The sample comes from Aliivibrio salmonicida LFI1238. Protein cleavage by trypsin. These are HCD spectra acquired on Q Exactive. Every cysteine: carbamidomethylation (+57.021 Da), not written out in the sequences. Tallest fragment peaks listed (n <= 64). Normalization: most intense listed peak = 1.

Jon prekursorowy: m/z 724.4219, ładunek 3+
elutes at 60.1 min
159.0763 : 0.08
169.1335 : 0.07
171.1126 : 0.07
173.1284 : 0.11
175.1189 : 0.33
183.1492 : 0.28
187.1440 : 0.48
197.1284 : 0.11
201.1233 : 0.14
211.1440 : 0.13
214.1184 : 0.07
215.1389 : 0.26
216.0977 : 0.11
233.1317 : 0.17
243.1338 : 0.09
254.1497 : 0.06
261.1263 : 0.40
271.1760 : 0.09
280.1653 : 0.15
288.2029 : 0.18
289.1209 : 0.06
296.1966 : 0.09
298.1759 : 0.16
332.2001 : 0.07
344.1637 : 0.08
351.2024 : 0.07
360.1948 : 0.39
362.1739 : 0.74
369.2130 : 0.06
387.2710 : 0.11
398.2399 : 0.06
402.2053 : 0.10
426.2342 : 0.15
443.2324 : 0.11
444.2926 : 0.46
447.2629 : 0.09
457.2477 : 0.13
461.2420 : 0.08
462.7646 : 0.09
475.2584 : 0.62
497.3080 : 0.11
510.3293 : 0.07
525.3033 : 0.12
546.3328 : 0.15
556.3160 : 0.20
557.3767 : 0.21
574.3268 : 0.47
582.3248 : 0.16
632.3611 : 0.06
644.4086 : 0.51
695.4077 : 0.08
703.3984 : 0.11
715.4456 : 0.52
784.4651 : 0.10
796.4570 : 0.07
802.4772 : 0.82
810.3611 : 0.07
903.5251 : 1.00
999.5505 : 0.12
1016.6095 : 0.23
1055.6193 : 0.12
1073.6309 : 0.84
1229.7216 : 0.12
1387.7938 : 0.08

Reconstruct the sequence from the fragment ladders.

Taking the precursor at m/z 724.4219 with its charge of 3+, we get a neutral mass of 2170.244 Da.

y ions in order from the C-terminus, measured from water plus a proton (19.018):
y1 175.1189: +156.1011 = R
y2 288.2029: +113.0840 = L/I
y3 387.2710: +99.0681 = V
y4 444.2926: +57.0216 = G
y5 557.3767: +113.0841 = L/I
y6 644.4086: +87.0319 = S
y7 715.4456: +71.0370 = A
y8 802.4772: +87.0316 = S
y9 903.5251: +101.0479 = T
y10 1016.6095: +113.0844 = L/I
y11 1073.6309: +57.0214 = G
y ion 1229.7216: +156.0907 = possibly R, or G + V
y ion 1387.7938: +158.0722 = possibly A + S, or G + T
What is left from the last y ion to MH+: 783.46 = residues not identified by this step

We read the b series from the N-terminus, starting from a proton (1.007):
b2 215.1389: +214.1316 = possibly L/I + T
b3 362.1739: +147.0350 = M(+15.99)
b4 475.2584: +113.0845 = L/I
b5 574.3268: +99.0684 = V
b7 784.4651: +210.1383 = possibly L/I + P
b ion 999.5505: +215.0854 = possibly N + T, or Q + S

b 999.5505 plus y 1229.7216 differs from the neutral mass plus two protons by 57.01 = G
b 999.5505 plus y 1073.6309 differs from the neutral mass plus two protons by 99.08 = V

Together the steps give [214.1316]M(+15.99)LV[210.1383][158.0722]GVGLTSASLGVLR, with each open stretch written as its mass. I and L are not distinguished.

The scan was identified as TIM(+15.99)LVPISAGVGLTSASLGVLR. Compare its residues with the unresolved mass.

Gap 214.1316 -> TI (214.132)
Gap 210.1383 -> PI (210.137)
Gap 158.0722 -> SA (158.069)
Its calculated mass is 2170.240 Da, and the precursor gives 2170.244.

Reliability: very strong, 99%
Labelled peaks: 159.08: int SA, 171.11: int GL, 173.13: int IS-CO, 175.12: y1, 183.15: int PI-CO, 187.14: a2, 197.13: b2-H2O, 201.12: int IS, 211.14: int PI, 214.12: int GVG, 215.14: b2, 216.10: int SAG, 233.13: int IM(+15.99)-CO, 261.13: int IM(+15.99), 271.18: y2-NH3, 288.20: y2, 298.18: b3-CH4SO, 344.16: b3-H2O, 360.19: int M(+15.99)LV, 362.17: b3, 369.21: int PISA, 387.27: y3, 426.23: int PISAG, 444.29: y4, 447.26: a4, 457.25: b4-H2O, 475.26: b4, 510.33: b5-CH4SO, 525.30: int PISAGV, 546.33: a5, 556.32: b5-H2O, 557.38: y5, 574.33: b5, 644.41: y6, 715.45: y7, 784.47: b7, 802.48: y8, 903.53: y9, 999.55: b10, 1016.61: y10, 1055.62: y11-H2O, 1073.63: y11, 1229.72: y13, 1387.79: y15